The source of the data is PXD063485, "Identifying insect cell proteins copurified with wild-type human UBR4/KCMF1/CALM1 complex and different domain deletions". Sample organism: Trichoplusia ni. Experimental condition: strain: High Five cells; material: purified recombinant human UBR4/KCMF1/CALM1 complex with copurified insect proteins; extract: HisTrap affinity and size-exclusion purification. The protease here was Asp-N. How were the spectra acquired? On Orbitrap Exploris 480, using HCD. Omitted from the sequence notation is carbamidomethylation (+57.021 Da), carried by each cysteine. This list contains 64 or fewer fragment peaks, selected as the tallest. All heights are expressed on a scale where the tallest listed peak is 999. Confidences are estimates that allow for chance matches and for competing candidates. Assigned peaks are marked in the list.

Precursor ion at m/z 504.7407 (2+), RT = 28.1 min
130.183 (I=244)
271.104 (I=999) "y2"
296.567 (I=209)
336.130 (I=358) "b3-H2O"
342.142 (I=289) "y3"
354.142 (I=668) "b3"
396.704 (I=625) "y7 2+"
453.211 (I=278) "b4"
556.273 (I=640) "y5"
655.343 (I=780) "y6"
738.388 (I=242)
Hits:
1. DTHVTLAHD 99%
PTMs: none
Precursor error: -0.4 ppm
Share of listed intensity explained: 87%
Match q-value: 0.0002
Taxon: Trichoplusia ni
Measured neutral mass: 1007.467 Da
Order not shown by the fragments: D1-T2, T5-L6, H8-D9